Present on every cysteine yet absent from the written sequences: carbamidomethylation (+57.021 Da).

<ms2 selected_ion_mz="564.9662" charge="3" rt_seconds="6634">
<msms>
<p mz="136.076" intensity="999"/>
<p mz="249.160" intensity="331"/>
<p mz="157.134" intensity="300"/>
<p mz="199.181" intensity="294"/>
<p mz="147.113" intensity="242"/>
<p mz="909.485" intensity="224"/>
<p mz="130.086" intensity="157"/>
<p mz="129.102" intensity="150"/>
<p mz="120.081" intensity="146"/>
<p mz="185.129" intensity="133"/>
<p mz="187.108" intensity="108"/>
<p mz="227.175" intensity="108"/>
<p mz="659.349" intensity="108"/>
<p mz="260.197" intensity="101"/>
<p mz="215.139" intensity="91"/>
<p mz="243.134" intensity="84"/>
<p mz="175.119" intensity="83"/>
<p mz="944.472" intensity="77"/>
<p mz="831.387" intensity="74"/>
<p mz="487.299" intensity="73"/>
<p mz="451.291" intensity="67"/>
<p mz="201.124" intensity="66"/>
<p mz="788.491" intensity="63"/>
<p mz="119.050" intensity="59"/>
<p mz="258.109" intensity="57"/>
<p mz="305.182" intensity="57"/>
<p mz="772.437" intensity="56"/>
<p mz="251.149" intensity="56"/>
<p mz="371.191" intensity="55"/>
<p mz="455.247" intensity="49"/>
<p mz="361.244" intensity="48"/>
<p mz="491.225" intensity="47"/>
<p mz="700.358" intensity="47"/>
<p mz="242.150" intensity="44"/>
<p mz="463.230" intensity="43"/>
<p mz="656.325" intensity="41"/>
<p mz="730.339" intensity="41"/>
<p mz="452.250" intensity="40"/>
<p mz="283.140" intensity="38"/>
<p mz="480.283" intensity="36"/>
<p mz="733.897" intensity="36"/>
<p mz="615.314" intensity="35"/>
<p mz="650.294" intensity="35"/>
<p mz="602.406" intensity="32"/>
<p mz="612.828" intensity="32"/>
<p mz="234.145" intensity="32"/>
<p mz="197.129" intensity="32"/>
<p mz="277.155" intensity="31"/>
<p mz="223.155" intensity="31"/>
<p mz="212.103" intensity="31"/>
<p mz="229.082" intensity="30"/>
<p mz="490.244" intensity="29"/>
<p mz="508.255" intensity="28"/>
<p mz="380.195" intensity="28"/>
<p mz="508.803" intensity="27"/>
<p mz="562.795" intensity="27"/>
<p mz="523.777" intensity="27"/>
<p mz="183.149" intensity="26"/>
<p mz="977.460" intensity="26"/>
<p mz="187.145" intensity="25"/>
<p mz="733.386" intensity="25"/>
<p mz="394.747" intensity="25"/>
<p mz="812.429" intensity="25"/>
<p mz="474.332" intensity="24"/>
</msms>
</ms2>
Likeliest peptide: YLQELHPNAFGYIK
Probability: 0.99
Other candidates: nothing close
Molecular formula: C81H117N19O21
Calculated monoisotopic mass: 1691.8671 Da
Precursor mass error: +5.7 ppm
Backbone bonds with an ion: 7 of 13
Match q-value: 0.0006
Measured neutral mass: 1691.877 Da
Stretches of unproven order: Y1-L2, Q3-L5, N8-F10, G11-Y12
Peak identities:
* 120.081 = Imm-F
* 129.102 = y1-H2O
* 130.086 = y1-NH3
* 136.076 = Imm-Y
* 147.113 = y1
* 212.103 = internal PN
* 215.139 = internal EL-CO
* 223.155 = internal LH-CO
* 242.150 = internal LQ
* 243.134 = internal EL
* 249.160 = a2
* 251.149 = internal LH
* 258.109 = internal QE
* 260.197 = y2
* 277.155 = b2
* 283.140 = internal PNA
* 371.191 = internal LQE
* 380.195 = internal ELH
* 455.247 = y8^2+
* 480.283 = y4
* 508.255 = internal QELH
* 523.777 = y9^2+
* 650.294 = internal PNAFGY
* 700.358 = y12-NH3^2+
* 812.429 = y7
* 909.485 = y8

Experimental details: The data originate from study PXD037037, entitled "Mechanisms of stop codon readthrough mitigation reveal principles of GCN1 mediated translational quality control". The study covers Caenorhabditis elegans and Homo sapiens. Protease used: trypsin. Mass spectrometer: Q Exactive HF. Fragmentation method: HCD.